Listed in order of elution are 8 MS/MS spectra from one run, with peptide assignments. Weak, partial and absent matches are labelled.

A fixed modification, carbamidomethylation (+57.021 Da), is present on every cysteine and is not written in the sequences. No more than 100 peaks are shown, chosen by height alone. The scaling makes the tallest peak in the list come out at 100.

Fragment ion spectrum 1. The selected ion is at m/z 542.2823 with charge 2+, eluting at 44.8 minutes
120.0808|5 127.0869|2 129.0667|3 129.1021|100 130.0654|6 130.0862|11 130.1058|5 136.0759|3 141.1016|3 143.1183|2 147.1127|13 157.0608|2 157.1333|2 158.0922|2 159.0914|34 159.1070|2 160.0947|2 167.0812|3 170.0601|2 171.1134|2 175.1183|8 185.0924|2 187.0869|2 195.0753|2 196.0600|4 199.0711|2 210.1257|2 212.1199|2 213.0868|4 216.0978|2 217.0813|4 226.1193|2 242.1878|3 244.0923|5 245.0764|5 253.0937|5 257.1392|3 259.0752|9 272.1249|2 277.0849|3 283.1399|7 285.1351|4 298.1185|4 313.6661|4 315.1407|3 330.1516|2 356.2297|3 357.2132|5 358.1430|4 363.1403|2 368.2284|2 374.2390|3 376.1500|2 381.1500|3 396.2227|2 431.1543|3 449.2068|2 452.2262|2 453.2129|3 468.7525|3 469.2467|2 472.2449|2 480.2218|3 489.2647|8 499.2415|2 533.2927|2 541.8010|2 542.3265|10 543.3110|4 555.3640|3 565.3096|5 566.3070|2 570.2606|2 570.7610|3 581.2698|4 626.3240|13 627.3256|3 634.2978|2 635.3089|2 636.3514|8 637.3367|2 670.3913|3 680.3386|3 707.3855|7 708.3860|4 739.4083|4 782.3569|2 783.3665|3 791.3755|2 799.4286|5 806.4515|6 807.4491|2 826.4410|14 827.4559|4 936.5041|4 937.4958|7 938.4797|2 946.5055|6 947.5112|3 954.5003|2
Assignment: HFEDVAPIR
How sure: 0.90
Monoisotopic mass: 1082.5509 Da
Bond coverage: 5 of 8
Ions assigned: 120.08: imm. F, 158.09: y_1-NH3, 175.12: y_1, 257.14: a_2, 285.14: b_2, 368.23: y_3-NH3, 555.36: y_5, 670.39: y_6, 799.43: y_7, 946.51: y_8, 947.51: y_8 13C

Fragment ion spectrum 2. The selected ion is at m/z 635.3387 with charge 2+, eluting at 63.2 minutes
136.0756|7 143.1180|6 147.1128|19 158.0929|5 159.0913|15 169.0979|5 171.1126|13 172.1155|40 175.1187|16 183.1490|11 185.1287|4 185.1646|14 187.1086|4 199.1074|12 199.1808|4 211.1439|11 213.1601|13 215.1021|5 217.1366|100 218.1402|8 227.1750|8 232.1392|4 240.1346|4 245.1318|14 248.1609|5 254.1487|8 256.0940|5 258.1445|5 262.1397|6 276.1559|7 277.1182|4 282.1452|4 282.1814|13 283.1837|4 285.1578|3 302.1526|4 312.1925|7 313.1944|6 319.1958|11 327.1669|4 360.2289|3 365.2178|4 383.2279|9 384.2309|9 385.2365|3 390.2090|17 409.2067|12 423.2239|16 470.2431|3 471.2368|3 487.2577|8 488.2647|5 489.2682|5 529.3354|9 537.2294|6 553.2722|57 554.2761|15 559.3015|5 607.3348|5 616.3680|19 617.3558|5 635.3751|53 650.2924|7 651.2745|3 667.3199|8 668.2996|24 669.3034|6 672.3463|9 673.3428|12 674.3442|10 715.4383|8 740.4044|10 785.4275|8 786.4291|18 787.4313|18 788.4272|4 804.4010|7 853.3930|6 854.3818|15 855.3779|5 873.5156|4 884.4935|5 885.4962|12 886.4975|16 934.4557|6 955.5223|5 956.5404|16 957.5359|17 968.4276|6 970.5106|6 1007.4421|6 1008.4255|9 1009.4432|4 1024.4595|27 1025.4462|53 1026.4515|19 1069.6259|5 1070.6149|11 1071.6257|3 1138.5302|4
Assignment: [-17.0265]-QAVDGTVSPIATK
How sure: 0.90
Monoisotopic mass: 1268.6612 Da
Bond coverage: 8 of 12
Ions assigned: 147.11: y_1, 248.16: y_2, 254.15: a_3, 282.15: b_3, 319.20: y_3, 529.34: y_5, 537.23: b_6-H2O, 616.37: y_6, 715.44: y_7, 873.52: y_9, 934.46: b_10-NH3
Probably mixed in: TPLAVINAPASGR/2 at m/z 633.86, with 175.12: y_1, 199.11: b_2, 232.14: y_2, 312.19: b_3, 383.23: b_4, 390.21: y_4, 672.35: y_7, 785.43: y_8, 884.49: y_9

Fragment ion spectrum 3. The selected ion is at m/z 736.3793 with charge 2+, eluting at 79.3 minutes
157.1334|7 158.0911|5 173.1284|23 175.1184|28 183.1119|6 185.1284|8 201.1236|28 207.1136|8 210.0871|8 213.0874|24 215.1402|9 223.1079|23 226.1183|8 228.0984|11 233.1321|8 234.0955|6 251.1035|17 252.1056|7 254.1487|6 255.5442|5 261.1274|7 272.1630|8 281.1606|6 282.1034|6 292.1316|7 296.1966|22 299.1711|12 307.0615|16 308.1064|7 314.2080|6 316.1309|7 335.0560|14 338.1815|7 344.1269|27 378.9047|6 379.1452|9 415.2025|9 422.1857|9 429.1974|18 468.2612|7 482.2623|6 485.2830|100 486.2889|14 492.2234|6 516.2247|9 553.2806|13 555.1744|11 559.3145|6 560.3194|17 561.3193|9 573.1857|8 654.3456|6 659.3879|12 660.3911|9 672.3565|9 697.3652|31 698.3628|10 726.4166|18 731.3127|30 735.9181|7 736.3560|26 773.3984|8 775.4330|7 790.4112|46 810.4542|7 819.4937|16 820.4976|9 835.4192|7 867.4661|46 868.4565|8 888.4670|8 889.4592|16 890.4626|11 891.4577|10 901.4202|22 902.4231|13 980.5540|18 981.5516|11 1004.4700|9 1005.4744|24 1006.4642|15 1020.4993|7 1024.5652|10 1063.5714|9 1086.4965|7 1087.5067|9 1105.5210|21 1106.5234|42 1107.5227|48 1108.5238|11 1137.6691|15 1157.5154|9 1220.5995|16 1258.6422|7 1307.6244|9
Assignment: ASSVM[+15.9949]IGLPDPNVR
How sure: 0.90
Monoisotopic mass: 1470.7501 Da
Bond coverage: 6 of 13
Ions assigned: 158.09: y_1-NH3, 175.12: y_1, 228.10: b_3-H2O, 468.26: y_4-NH3, 482.26: y_9-NH3^2, 485.28: y_4, 486.29: y_4 13C, 697.37: y_6, 698.36: y_6 13C, 810.45: y_7, 867.47: y_8, 980.55: y_9, 981.55: y_9 13C

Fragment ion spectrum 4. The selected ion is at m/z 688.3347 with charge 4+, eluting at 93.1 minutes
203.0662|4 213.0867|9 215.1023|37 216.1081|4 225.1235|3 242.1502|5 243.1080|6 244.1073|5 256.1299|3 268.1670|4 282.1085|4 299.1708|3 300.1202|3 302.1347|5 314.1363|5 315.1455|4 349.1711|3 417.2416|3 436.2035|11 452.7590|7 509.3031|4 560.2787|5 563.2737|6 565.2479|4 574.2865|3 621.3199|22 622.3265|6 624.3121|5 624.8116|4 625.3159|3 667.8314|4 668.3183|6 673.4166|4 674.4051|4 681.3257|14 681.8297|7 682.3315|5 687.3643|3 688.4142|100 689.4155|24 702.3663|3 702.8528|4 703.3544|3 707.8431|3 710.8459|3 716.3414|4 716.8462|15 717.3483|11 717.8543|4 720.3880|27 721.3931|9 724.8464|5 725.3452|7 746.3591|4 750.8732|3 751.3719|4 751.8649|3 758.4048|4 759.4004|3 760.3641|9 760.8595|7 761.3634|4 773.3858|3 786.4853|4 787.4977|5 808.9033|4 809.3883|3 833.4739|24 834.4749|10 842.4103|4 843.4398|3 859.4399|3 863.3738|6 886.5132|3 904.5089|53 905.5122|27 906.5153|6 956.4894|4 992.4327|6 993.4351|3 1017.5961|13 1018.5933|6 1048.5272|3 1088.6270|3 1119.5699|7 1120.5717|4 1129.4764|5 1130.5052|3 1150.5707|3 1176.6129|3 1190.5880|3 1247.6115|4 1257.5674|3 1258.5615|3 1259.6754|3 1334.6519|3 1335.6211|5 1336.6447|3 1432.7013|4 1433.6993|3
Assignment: IQGWAATTHTALEIQHEQGDWMAR
How sure: 0.90
Monoisotopic mass: 2749.3031 Da
Bond coverage: 8 of 23
Ions assigned: 225.12: b_2-NH3, 242.15: b_2, 299.17: b_3, 563.27: y_4, 565.25: y_9^2, 842.41: y_14^2, 863.37: y_7, 992.43: y_8, 993.44: y_8 13C, 1129.48: y_9, 1257.57: y_10, 1258.56: y_10 13C

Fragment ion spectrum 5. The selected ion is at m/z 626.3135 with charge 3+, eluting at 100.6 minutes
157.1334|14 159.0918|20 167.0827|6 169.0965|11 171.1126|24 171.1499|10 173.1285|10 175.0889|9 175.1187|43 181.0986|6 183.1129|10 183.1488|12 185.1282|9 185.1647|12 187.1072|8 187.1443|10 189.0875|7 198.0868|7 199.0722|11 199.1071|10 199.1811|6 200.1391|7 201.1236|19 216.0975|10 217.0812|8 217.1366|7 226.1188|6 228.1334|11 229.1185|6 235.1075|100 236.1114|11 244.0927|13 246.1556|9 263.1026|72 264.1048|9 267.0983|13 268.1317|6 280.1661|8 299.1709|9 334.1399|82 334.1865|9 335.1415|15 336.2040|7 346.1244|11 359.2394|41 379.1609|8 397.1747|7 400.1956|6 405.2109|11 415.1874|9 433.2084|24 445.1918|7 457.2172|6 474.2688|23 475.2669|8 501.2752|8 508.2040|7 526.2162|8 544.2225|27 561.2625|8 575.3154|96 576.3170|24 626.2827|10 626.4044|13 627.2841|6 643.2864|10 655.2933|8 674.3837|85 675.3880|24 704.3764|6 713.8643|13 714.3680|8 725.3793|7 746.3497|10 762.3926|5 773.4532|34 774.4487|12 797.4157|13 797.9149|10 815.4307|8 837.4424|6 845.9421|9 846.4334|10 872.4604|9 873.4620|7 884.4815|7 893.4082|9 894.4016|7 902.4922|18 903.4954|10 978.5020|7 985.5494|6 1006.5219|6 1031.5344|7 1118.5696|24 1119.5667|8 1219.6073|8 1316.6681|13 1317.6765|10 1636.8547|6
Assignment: DFAVQPTSEEVVTDIAR
How sure: 0.99
Monoisotopic mass: 1875.9214 Da
Bond coverage: 15 of 16
Ions assigned: 157.13: IA-CO internal, 171.11: AV internal, 173.13: VT-CO internal, 175.12: y_1, 181.10: PT-H2O internal, 183.11: VT-H2O internal, 185.13: IA internal, 189.09: TS internal, 199.07: SE-H2O internal, 199.11: PT internal, 200.14: VQ-CO internal, 201.12: VT internal, 217.08: SE internal, 226.12: QP internal, 228.13: VQ internal, 229.12: EV internal, 235.11: a_2, 236.11: a_2 13C, 246.16: y_2, 263.10: b_2, 264.10: b_2 13C, 299.17: AVQ internal, 334.14: b_3, 335.14: b_3 13C, 346.12: SEE internal, 359.24: y_3, 405.21: a_4, 433.21: b_4, 445.19: SEEV internal, 474.27: y_4, 544.22: PTSEE internal, 561.26: b_5, 575.32: y_5, 576.32: y_5 13C, 674.38: y_6, 675.39: y_6 13C, 713.86: y_13-H2O^2, 714.37: y_13-H2O^2 13C, 773.45: y_7, 884.48: y_8-H2O, 902.49: y_8, 903.50: y_8 13C, 1031.53: y_9, 1118.57: y_10, 1119.57: y_10 13C, 1219.61: y_11, 1316.67: y_12, 1317.68: y_12 13C

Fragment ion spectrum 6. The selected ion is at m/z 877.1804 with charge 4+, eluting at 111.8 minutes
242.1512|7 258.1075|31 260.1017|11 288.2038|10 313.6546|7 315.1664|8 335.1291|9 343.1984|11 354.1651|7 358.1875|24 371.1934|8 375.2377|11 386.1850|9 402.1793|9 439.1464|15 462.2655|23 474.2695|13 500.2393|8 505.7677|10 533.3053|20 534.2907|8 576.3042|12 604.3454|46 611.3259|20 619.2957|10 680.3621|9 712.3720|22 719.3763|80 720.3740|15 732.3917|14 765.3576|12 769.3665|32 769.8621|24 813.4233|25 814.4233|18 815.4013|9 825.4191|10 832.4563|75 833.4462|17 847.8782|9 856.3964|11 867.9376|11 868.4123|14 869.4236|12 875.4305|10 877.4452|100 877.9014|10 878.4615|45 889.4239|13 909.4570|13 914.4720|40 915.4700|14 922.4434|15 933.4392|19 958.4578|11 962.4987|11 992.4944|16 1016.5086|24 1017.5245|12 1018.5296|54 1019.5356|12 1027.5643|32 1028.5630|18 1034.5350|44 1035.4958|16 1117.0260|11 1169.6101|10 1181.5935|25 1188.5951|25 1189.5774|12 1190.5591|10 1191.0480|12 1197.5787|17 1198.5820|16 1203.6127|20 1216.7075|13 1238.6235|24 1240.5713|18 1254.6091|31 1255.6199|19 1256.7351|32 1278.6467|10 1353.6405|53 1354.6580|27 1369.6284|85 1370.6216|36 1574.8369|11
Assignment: AEGIEVLEHTQASQVAHMDGEFVLTTTHGELR
How sure: 0.90
Monoisotopic mass: 3504.6943 Da
Bond coverage: 13 of 31
Ions assigned: 258.11: b_3, 288.20: y_2, 343.20: a_4, 371.19: b_4, 474.27: y_4, 500.24: b_5, 505.77: y_9-NH3^2, 611.33: y_5, 712.37: y_6, 813.42: y_7, 814.42: y_7 13C, 914.47: y_8, 915.47: y_8 13C, 1027.56: y_9, 1028.56: y_9 13C, 1117.03: b_21^2, 1189.58: b_11-H2O, 1190.56: b_22^2, 1278.65: b_12

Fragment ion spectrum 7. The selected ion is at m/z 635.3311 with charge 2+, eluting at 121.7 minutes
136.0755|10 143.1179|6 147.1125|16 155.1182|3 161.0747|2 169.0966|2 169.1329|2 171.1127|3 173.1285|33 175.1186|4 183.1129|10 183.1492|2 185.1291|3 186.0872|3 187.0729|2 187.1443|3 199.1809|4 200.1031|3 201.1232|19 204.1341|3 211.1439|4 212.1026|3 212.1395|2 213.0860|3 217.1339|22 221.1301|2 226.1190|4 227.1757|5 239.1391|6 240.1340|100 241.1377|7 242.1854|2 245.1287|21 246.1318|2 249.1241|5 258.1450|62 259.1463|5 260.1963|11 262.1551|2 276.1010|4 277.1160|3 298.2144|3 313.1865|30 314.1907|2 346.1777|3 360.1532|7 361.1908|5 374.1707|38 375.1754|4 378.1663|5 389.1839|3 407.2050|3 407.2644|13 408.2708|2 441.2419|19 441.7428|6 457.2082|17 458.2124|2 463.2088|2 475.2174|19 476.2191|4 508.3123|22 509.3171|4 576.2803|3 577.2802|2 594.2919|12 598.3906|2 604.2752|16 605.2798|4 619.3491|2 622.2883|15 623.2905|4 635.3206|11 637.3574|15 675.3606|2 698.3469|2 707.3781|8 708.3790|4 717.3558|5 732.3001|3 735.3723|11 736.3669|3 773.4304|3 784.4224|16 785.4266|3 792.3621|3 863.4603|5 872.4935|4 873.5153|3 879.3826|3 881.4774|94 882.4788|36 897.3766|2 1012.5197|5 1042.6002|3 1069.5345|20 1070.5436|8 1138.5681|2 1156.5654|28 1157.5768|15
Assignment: ISGMPFETFLK
How sure: 0.99
Monoisotopic mass: 1268.6475 Da
Bond coverage: 10 of 10
Ions assigned: 147.11: y_1, 173.13: a_2, 183.11: b_2-H2O, 201.12: b_2, 217.13: PF-CO internal, 221.13: TF-CO internal, 240.13: b_3-H2O, 241.14: b_3-H2O 13C, 242.19: y_2-H2O, 245.13: PF internal, 246.13: PF internal 13C, 249.12: TF internal, 258.15: b_3, 259.15: b_3 13C, 260.20: y_2, 276.10: SGM internal, 277.12: FE internal, 360.15: FET-H2O internal, 361.19: a_4, 374.17: PFE internal, 375.18: PFE internal 13C, 378.17: FET internal, 389.18: b_4, 407.26: y_3, 408.27: y_3 13C, 441.24: y_7^2, 441.74: y_7^2 13C, 475.22: PFET internal, 476.22: PFET internal 13C, 508.31: y_4, 509.32: y_4 13C, 619.35: y_5-H2O, 622.29: PFETF internal, 623.29: PFETF internal 13C, 637.36: y_5, 735.37: PFETFL internal, 784.42: y_6, 785.43: y_6 13C, 863.46: y_7-H2O, 881.48: y_7, 882.48: y_7 13C, 1012.52: y_8, 1069.53: y_9, 1070.54: y_9 13C, 1138.57: y_10-H2O, 1156.57: y_10, 1157.58: y_10 13C

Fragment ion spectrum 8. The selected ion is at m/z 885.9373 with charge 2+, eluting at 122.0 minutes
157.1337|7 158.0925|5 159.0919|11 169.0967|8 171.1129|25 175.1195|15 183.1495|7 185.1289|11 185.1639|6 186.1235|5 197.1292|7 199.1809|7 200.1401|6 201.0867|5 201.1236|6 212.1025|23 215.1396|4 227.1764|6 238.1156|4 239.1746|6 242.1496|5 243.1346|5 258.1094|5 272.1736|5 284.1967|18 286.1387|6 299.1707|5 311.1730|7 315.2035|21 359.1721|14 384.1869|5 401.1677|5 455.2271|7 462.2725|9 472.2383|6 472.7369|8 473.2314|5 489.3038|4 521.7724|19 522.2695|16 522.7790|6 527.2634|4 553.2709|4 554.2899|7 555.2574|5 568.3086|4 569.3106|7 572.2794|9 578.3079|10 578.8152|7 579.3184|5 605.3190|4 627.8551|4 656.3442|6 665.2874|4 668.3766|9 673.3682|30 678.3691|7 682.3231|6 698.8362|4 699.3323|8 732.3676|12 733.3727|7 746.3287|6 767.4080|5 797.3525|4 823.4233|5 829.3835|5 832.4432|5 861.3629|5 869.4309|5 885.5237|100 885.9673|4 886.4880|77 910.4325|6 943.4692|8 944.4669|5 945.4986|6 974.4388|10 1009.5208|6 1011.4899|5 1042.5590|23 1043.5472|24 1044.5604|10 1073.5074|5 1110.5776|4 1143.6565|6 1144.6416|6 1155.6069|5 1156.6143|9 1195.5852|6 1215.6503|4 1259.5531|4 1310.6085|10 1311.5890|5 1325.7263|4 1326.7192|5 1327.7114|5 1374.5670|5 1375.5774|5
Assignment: VALLDGEVIDSM[+15.9949]FMSK
How sure: 0.80
Could also be: VALLDGEVIDSMFM[+15.9949]SK (prob. 0.05)
The doubt is over which residue is modified.
Ions assigned for the first candidate: 171.11: b_2, 284.20: b_3, 682.32: y_6-CH4SO, 746.33: y_6, 797.35: y_7-CH4SO, 861.36: y_7, 910.43: y_8-CH4SO, 974.44: y_8, 1073.51: y_9, 1259.55: y_11, 1374.57: y_12, 1375.58: y_12 13C

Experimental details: The sample derives from Cupriavidus metallidurans CH34. The sample: medium: Tris-buffered mineral salt medium with sodium gluconate. The proteins underwent trypsin digestion. Instrument: Orbitrap Exploris 480; fragmentation: HCD.